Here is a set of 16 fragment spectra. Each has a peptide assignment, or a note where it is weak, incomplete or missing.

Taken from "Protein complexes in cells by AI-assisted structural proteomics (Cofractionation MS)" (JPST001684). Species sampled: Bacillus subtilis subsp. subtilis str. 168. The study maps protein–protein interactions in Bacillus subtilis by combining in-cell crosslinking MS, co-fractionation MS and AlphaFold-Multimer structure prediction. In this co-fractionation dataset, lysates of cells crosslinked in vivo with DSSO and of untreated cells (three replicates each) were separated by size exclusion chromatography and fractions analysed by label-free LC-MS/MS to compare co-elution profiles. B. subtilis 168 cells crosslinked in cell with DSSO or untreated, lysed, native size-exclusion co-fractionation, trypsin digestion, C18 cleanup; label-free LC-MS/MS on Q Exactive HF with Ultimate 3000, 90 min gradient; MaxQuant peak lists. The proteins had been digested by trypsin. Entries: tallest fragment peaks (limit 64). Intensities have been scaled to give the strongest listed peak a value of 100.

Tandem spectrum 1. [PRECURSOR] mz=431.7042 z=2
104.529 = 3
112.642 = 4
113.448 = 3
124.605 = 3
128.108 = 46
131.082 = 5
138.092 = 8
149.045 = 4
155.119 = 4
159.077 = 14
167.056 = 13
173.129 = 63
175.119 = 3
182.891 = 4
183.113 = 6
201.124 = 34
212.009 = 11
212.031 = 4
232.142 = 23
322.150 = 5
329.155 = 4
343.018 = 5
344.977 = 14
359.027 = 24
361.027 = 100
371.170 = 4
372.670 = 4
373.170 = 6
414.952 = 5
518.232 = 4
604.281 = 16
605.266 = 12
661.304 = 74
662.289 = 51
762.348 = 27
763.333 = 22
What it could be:
1. VTGSGNN[Deamidated]GR | 80%
2. VTGSGN[Deamidated]NGR | 20%
The doubt is over which residue is modified.
Species: Bacillus subtilis
Fragment matches (top candidate): y1 +R = 175.119, y2 +G = 232.142, y5 +GNN[Deamidated] = 518.232, y6 +S = 605.266, y7 +G = 662.289, y8 +T = 763.333, b2 +VT = 201.124, y8-18(2+) = 373.170, b2-18 = 183.113, a2 = 173.129

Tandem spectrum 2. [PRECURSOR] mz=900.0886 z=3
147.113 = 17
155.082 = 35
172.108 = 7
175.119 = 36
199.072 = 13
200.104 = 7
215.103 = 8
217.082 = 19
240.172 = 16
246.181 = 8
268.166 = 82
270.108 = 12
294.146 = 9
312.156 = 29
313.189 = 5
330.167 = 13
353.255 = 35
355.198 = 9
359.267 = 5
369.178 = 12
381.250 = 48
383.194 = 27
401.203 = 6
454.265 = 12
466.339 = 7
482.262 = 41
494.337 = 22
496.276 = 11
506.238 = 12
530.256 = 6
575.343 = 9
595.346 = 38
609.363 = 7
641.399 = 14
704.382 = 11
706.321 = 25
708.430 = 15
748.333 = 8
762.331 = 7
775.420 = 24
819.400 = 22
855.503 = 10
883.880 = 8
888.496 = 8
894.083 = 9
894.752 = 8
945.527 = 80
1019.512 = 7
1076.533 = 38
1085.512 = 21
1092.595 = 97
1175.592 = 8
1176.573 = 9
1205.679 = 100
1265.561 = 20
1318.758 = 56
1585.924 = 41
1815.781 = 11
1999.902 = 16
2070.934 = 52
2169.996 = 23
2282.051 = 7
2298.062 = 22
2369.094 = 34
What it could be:
1. ESIAQVAAISAADEEVGSLIAEAMER with a calcium ion in place of two protons (+37.947 Da) (unlocalised) | 90%
Fragment matches: y1 +R = 175.119, y4 +AME = 506.238, y6 +AE = 706.321, y7 +I = 819.400, y9 +SL = 1019.512, y10 +G = 1076.533, y11 +V = 1175.592, y17 = 1815.781, y19 +AI = 1999.902, y20 +A = 2070.934, y21 +V = 2169.996, y21(2+) = 1085.512, y22 +Q = 2298.062, y23 +A = 2369.094, b2 +ES = 217.082, b3 +I = 330.167, b4 +A = 401.203, y10-17(2+) = 530.256, b2-18 = 199.072, b3-18 = 312.156, b4-18 = 383.194, parent-18(3+) = 894.083, internal IAQ = 313.189

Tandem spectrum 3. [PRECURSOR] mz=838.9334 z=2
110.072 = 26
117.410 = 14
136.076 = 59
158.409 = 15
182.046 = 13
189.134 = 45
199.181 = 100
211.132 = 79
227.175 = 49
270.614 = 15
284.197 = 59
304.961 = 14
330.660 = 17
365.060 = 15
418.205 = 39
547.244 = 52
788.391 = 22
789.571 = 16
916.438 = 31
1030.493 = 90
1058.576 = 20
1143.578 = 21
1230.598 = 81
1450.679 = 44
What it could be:
1. LLGYSINQQIENDR[Methyl] | 80%
2. LLGYSINQQIEND[Methyl]R | 10%
The doubt is over which residue is modified.
Species: Bacillus subtilis
Fragment matches (top candidate): y1 +R[Methyl] = 189.134, y3 +ND = 418.205, y4 +E = 547.244, y6 +QI = 788.391, y7 +Q = 916.438, y8 +N = 1030.493, y9 +I = 1143.578, y10 +S = 1230.598, y12 +GY = 1450.679, b2 +LL = 227.175, b3 +G = 284.197, a2 = 199.181, imm. Y = 136.076

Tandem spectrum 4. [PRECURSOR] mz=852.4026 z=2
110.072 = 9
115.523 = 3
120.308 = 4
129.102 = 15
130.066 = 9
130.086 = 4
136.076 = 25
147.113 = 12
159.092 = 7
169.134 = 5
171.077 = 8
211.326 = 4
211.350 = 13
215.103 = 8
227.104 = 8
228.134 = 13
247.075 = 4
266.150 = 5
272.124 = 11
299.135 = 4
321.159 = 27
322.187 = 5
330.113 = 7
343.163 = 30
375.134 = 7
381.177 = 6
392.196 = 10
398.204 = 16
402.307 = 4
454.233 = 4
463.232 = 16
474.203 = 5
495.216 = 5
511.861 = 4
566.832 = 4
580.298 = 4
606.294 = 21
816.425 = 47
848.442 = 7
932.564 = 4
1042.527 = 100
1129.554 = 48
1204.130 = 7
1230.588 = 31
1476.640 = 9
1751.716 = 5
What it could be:
1. AGVDMTSPEPIE[+14.0157]AAC[+71.0371]K | 40%
Fragment matches: y1 +K = 147.113, y2 +C[+71.0371] = 321.159, y3 +A = 392.196, y4 +A = 463.232, y5 +E[+14.0157] = 606.294, y7 +PI = 816.425, y9 +PE = 1042.527, y10 +S = 1129.554, y11 +T = 1230.588, b3 +AGV = 228.134, b4 +D = 343.163, b5 +M = 474.203, y1-18 = 129.102, y1-17 = 130.086, internal VD = 215.103, internal PE = 227.104, internal DM = 247.075, internal GVD = 272.124, internal PEPIE[+14.0157] = 580.298

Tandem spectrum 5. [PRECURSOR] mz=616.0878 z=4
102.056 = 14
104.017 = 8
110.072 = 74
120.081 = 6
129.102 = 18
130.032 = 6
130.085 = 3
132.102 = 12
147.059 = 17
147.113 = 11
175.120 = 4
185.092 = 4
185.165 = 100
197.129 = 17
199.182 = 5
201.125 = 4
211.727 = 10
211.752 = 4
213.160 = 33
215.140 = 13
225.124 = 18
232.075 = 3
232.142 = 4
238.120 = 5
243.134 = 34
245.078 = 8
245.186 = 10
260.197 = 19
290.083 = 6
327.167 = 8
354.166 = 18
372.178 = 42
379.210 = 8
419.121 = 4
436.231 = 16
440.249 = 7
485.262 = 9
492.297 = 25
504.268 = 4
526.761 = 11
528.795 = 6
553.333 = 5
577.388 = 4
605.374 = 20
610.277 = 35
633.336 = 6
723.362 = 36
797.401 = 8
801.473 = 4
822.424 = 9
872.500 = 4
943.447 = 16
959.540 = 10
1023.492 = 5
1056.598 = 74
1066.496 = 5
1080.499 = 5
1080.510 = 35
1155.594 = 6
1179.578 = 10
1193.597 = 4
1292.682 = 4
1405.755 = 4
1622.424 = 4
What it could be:
1. IVVN[Deamidated]NREISEHIPSAALIEDIK | 40%
2. IVVNN[Deamidated]REISEHIPSAALIEDIK | 40%
The doubt is over which residue is modified.
Fragment matches (top candidate): y1 +K = 147.113, y2 +I = 260.197, y4 +ED = 504.268, y7 +ALI = 801.473, y8 +A = 872.500, y9 +S = 959.540, y10 +P = 1056.598, y10(2+) = 528.795, b2 +IV = 213.160, b10 = 1155.594, b11 +H = 1292.682, b12 +I = 1405.755, y1-18 = 129.102, y1-17 = 130.085, b15-17(2+) = 822.424, a2 = 185.165, internal PSAA = 327.167, internal PSAAL = 440.249, internal PSAALI = 553.333, imm. E = 102.056, imm. H = 110.072

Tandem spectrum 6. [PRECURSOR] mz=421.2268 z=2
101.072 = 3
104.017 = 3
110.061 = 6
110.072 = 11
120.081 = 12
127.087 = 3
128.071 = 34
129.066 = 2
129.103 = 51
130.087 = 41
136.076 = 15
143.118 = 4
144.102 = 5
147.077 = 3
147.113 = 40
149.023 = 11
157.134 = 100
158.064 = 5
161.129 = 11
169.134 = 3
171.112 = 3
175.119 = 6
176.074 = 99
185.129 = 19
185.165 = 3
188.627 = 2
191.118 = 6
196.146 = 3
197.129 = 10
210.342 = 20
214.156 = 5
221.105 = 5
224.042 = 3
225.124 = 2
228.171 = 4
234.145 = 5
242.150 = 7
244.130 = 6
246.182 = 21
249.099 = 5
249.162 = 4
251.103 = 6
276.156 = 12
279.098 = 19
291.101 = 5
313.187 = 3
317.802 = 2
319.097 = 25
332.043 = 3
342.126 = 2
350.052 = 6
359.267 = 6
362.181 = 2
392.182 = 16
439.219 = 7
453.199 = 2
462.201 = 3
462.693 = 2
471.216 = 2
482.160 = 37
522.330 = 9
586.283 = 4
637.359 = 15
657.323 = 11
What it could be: no confident match

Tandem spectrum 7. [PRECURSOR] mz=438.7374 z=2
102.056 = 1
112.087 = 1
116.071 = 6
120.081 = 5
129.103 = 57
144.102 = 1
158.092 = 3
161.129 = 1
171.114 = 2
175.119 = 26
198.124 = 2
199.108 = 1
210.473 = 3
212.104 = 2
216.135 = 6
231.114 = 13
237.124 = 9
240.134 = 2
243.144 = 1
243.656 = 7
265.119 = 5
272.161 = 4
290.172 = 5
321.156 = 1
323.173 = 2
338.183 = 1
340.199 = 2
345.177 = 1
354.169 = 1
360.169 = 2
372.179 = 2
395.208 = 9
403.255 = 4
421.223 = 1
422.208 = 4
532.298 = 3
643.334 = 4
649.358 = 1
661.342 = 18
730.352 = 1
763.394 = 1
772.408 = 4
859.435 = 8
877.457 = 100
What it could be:
1. SKEELE[Methyl]K | 90%
Explained intensity: 33%
Backbone bonds with an ion: 4 of 6
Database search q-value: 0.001
Order not fixed by the main ion series: S1-K2, E6-K7
Fragment matches: y2 +E[Methyl]K = 290.172, y3 +L = 403.255, y4 +E = 532.298, y5 +E = 661.342, b2 +SK = 216.135, b3 +E = 345.177, y1-18 = 129.103, y2-18 = 272.161, y5-18 = 643.334, y6-17 = 772.408, b2-18 = 198.124, b2-17 = 199.108, imm. E = 102.056

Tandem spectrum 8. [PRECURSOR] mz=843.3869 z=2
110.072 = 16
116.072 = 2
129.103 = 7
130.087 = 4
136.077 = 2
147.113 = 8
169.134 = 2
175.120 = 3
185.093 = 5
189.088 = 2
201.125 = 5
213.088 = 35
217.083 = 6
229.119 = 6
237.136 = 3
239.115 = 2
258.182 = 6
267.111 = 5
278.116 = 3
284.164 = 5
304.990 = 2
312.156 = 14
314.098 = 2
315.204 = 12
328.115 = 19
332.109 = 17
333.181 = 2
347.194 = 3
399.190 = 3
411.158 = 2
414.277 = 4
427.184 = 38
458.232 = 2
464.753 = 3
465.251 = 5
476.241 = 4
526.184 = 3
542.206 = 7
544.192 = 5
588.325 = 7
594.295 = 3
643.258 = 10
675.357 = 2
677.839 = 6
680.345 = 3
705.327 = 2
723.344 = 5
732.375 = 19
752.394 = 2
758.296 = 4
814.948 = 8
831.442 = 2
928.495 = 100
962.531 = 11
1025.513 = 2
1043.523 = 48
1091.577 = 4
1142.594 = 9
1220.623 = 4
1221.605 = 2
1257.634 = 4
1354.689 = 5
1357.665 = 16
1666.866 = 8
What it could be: no confident match

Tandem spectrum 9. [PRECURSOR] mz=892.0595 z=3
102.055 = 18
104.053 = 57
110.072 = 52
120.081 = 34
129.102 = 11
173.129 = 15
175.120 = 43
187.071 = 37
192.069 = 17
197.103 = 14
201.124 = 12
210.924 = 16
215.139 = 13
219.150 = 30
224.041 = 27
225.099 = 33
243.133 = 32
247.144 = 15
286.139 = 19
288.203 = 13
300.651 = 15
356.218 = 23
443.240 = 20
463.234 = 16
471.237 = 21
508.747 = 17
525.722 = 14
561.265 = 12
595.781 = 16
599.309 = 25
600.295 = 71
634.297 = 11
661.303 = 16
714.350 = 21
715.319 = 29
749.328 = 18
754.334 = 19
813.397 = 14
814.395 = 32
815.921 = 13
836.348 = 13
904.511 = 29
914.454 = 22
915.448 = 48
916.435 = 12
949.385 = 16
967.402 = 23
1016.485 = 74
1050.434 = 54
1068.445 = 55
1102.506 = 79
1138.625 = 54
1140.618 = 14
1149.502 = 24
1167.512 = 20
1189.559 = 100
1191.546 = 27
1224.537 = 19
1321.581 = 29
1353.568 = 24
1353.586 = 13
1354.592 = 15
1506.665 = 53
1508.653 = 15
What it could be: no reliable match

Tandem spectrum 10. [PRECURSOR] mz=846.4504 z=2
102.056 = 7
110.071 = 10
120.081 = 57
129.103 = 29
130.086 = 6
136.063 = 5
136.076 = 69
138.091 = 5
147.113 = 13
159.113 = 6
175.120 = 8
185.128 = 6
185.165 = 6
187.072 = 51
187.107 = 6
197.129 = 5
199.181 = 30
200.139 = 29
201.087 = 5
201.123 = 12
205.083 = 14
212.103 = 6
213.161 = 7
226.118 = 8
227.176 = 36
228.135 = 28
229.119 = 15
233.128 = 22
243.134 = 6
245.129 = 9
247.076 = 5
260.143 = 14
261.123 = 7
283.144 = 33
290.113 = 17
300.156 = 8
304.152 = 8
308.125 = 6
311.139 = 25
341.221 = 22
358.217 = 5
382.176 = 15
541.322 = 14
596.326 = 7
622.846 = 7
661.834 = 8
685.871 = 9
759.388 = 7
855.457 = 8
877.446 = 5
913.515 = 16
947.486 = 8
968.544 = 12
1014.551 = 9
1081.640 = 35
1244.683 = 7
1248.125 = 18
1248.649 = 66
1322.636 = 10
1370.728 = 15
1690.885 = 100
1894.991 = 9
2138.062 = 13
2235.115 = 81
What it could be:
1. IIMKPLE[Methyl]ELYGSVEG | 45%
2. IIMKPLEE[Methyl]LYGSVEG | 45%
The doubt is over which residue is modified.
Species: Bacillus subtilis
Fragment matches (top candidate): y2 +EG = 205.083, y3 +V = 304.152, b2 +II = 227.176, b3 +M = 358.217, b8 = 968.544, b9 +L = 1081.640, b9(2+) = 541.322, b10 +Y = 1244.683, b10(2+) = 622.846, y2-18 = 187.072, b12-18 = 1370.728, b12-18(2+) = 685.871, a2 = 199.181, internal YGS-18 = 290.113, internal YGS = 308.125, imm. E = 102.056, imm. Y = 136.076

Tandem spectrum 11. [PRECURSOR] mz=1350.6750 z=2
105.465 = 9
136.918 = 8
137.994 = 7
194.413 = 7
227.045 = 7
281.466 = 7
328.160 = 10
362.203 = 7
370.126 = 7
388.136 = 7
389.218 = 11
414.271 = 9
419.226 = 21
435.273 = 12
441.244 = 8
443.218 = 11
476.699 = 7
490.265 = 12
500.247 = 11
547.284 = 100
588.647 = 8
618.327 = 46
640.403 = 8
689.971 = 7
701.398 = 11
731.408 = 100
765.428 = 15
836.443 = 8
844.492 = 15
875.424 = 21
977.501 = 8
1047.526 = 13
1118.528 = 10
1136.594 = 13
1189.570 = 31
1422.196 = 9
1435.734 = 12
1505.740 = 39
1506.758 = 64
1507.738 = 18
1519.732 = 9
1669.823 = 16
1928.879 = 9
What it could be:
1. AQAGLFLAMQYPSEISGVTN[Deamidated]ADFLR | 45%
Fragment matches: y3 +FLR = 435.273, y14 = 1506.758, y15 +Y = 1669.823, y17 +MQ = 1928.879, b4 = 328.160, b5 +L = 441.244, b7 +FL = 701.398, b14 = 1507.738

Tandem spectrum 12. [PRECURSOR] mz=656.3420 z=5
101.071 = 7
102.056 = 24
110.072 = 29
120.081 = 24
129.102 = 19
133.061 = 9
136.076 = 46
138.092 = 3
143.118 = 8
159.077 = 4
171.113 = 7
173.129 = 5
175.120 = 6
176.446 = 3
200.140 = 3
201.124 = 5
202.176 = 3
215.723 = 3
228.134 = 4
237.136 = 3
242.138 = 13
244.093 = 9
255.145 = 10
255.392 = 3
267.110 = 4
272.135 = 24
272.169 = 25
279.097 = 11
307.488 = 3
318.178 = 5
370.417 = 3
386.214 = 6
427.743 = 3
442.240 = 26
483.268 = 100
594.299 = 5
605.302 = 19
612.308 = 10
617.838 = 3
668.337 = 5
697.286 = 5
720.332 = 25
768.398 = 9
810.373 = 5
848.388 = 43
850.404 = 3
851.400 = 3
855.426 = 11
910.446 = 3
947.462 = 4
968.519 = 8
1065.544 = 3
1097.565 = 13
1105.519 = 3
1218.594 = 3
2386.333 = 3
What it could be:
1. RN[Deamidated]GLYDQVTGILKEEGAVVHELSGVEPNPR | 98%
Explained intensity: 83%
Backbone bonds with an ion: 17 of 29
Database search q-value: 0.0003
Species: Bacillus subtilis
Order not fixed by the main ion series: R1-N2, G3-L4, T9-G10, L12-H20, G24-V25
Fragment matches: y1 +R = 175.120, y2 +P = 272.169, y3 +N = 386.214, y4 +P = 483.268, y4(2+) = 242.138, y5 +E = 612.308, y7 +GV = 768.398, y8 +S = 855.426, y9 +L = 968.519, y10 +E = 1097.565, b2 +RN[Deamidated] = 272.135, b4 +GL = 442.240, b5 +Y = 605.302, b6 +D = 720.332, b7 +Q = 848.388, b8 +V = 947.462, b10 +TG = 1105.519, b11 +I = 1218.594, y2-17 = 255.145, y5-18 = 594.299, internal GL-28 = 143.118, internal TG = 159.077, internal GL = 171.113, internal VT-28 = 173.129, internal QV-28 = 200.140, internal VT = 201.124, internal QV = 228.134, internal VH = 237.136, internal DQ = 244.093, internal HE = 267.110, internal YD = 279.097, imm. Q = 101.071, imm. E = 102.056, imm. H = 110.072, imm. Y = 136.076

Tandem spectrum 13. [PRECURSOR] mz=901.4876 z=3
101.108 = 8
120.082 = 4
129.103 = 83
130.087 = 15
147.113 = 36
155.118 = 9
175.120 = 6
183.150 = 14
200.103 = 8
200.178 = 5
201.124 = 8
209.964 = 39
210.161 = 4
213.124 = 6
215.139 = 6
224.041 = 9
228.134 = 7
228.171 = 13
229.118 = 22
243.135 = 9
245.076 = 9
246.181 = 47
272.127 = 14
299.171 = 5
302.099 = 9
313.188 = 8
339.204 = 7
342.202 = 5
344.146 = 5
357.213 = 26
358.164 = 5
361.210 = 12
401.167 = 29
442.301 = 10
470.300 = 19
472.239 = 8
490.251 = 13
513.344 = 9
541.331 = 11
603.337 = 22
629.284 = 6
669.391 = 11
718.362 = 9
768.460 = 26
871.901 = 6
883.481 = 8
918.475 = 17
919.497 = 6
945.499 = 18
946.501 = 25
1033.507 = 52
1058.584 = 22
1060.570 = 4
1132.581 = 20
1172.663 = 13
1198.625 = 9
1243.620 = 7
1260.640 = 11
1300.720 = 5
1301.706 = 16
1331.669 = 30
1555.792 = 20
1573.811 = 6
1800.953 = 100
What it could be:
1. KDLQIVLGLITSKYGELEN[Deamidated]PEDVK | 45%
2. KDLQ[Deamidated]IVLGLITSKYGELENPEDVK | 30%
Fragment matches (top candidate): y1 +K = 147.113, y2 +V = 246.181, y3 +D = 361.210, y4 +E = 490.251, y16(2+) = 918.475, b3 +KDL = 357.213, b19(2+) = 1058.584, y1-18 = 129.103, y1-17 = 130.087, y2-18 = 228.171, y4-18 = 472.239, b3-18 = 339.204, a1 = 101.108, internal EDV = 344.146, internal LEN[Deamidated] = 358.164

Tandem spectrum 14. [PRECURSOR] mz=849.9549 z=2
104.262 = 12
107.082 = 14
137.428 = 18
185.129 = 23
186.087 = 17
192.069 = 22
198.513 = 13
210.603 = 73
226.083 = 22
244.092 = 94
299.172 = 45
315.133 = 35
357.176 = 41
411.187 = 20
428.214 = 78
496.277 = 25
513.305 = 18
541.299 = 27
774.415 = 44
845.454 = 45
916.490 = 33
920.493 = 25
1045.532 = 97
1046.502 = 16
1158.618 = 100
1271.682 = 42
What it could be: none found

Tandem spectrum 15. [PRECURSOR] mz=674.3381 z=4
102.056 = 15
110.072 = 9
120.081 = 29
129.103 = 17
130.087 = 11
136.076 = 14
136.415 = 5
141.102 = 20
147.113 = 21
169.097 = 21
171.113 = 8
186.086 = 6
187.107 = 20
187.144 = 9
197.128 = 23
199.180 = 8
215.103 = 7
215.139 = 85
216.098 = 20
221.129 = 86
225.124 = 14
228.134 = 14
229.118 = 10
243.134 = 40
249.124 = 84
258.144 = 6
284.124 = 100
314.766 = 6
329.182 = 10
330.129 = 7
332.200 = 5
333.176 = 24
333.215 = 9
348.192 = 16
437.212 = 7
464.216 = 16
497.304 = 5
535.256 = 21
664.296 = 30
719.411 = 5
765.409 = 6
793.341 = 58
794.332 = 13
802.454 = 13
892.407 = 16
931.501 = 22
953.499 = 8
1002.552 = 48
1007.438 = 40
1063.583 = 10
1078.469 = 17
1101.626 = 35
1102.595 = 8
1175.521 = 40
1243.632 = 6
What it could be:
1. ELLNTLADHLLANTPADVEEAMGQ[Deamidated]K | 90%
Explained intensity: 51%
Backbone bonds with an ion: 11 of 24
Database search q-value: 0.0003
Species: Bacillus subtilis
Order not fixed by the main ion series: E1-L2, L3-T14, G23-Q24
Fragment matches: y1 +K = 147.113, y3 +GQ[Deamidated] = 333.176, y4 +M = 464.216, y5 +A = 535.256, y6 +E = 664.296, y7 +E = 793.341, y8 +V = 892.407, y9 +D = 1007.438, y10 +A = 1078.469, y11 +P = 1175.521, b2 +EL = 243.134, y1-18 = 129.103, y1-17 = 130.087, y2-18 = 258.144, b2-18 = 225.124, b10-18 = 1102.595, a1 = 102.056, a2 = 215.139, internal PAD = 284.124, internal LNT = 329.182, internal EEA = 330.129, internal LADH = 437.212, imm. H = 110.072

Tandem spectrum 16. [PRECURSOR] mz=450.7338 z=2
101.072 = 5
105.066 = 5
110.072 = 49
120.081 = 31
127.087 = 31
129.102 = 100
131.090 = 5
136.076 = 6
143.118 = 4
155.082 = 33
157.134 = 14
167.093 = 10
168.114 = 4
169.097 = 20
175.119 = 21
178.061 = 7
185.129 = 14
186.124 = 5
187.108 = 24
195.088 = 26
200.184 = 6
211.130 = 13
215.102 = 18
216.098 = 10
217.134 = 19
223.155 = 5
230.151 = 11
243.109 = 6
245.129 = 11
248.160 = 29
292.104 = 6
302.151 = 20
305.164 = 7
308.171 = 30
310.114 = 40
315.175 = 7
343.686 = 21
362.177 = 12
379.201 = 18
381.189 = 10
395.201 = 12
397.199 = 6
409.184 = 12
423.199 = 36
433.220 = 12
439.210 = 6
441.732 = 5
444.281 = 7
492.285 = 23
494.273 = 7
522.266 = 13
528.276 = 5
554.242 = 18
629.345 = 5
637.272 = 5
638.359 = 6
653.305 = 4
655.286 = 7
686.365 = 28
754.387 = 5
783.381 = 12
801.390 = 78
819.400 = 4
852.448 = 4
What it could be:
1. VDGHLMTK | 99%
Explained intensity: 58%
Backbone bonds with an ion: 6 of 7
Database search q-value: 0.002
Species: Bacillus subtilis
Order not fixed by the main ion series: T7-K8
Fragment matches: y2 +TK = 248.160, y3 +M = 379.201, y4 +L = 492.285, y5 +H = 629.345, y5(2+) = 315.175, y6 +G = 686.365, y6(2+) = 343.686, y7 +D = 801.390, b2 +VD = 215.102, b4 +GH = 409.184, b5 +L = 522.266, b6 +M = 653.305, y1-18 = 129.102, y2-18 = 230.151, y3-17 = 362.177, y7-18 = 783.381, a2 = 187.108, a4 = 381.189, a5 = 494.273, parent-18(2+) = 441.732, internal GHL = 308.171, internal DGH = 310.114, internal DGHL = 423.199, internal GHLM = 439.210, imm. H = 110.072